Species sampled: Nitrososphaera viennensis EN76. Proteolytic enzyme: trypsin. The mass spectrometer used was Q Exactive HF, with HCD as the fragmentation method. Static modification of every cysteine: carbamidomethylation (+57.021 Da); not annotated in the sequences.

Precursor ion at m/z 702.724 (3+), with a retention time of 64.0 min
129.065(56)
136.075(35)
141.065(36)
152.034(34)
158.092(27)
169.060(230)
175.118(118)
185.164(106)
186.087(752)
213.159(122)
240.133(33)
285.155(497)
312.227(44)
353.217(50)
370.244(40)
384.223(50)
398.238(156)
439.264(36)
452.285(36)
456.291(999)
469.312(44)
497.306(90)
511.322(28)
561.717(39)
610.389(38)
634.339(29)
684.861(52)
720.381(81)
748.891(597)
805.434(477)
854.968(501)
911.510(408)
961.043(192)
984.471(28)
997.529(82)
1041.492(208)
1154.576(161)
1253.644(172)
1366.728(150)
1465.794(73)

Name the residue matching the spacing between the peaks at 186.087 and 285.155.
Delta = 99.068; match: valine (V) (residue mass 99.068).

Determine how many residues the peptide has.
20 residues.

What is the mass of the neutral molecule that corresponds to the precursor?
2105.150 Da, from (m/z − 1.00728) × 3.

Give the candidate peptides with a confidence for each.
GQVIVLGATNRPESLDPALR
How sure: 99%

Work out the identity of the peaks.
129.065 internal GA, 158.092 a2, 169.060 b2-NH3, 175.118 y1, 185.164 internal VI-CO, 186.087 b2, 213.159 internal VI, 285.155 b3, 312.227 internal VIV, 370.244 a4, 398.238 b4, 439.264 y4-NH3, 456.291 y4, 469.312 a5, 497.306 b5, 610.389 b6, 634.339 y11^2+, 684.861 y12^2+, 720.381 y13^2+, 748.891 y14^2+, 805.434 y15^2+, 854.968 y16^2+, 911.510 y17^2+, 961.043 y18^2+, 997.529 y9

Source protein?
AAA family ATPase, CDC48 subfamily (cdc48-1, A0A060HGR4), residues 322 to 341.

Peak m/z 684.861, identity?
The ion at m/z 684.861 is y12^2+, corresponding to the last 12 residues (TNRPESLDPALR), charge 2+.